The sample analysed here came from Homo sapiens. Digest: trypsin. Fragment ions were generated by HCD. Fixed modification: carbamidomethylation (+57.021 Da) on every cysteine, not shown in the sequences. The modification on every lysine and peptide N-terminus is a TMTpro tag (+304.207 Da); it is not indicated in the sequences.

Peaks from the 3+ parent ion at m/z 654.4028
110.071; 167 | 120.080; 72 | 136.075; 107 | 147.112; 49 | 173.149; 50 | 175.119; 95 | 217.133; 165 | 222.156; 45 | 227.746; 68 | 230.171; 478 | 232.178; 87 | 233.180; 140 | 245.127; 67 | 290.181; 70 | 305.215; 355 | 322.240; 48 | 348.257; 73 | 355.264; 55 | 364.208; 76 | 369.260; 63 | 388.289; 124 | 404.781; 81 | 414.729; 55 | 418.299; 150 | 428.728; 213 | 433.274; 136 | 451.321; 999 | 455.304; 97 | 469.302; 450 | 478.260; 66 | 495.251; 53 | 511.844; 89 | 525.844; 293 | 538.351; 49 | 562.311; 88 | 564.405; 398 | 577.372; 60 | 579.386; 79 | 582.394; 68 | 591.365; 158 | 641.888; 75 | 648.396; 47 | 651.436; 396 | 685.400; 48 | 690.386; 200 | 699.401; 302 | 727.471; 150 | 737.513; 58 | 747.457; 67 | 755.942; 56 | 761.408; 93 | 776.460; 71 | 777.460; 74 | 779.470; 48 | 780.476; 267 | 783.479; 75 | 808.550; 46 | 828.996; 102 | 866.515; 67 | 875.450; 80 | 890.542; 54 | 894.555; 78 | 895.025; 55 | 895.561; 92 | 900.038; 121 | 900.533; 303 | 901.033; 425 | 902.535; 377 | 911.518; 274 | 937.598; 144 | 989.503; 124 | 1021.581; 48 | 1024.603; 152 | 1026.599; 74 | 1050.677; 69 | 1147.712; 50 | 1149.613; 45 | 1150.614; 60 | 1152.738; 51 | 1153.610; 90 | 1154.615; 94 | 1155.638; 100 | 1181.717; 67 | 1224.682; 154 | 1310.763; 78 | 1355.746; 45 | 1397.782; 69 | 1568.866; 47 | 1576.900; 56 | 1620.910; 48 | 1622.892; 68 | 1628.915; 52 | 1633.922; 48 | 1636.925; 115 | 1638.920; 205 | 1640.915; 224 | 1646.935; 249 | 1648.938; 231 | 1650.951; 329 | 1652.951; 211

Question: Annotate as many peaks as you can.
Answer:
451.321 → y1 +K
564.405 → y2 +I
651.436 → y3 +S
780.476 → y4 +E
911.518 → y5 +M
1024.603 → y6 +I
1224.682 → y8 +AE
737.513 → b1 +K
369.260 → b1^2+
808.550 → b2 +A
404.781 → b2^2+
937.598 → b3 +E
469.302 → b3^2+
1050.677 → b4 +I
525.844 → b4^2+
1181.717 → b5 +M
591.365 → b5^2+
1310.763 → b6 +E
1397.782 → b7 +S
699.401 → b7^2+
755.942 → b8^2+ +I
690.386 → b7-H2O^2+
648.396 → precursor-H2O^3+
305.215 → tag ion

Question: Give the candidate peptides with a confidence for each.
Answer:
- KAEIMESIK, 0.99

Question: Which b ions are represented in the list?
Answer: b1, b2, b3, b4, b5, b6, b7 and b8.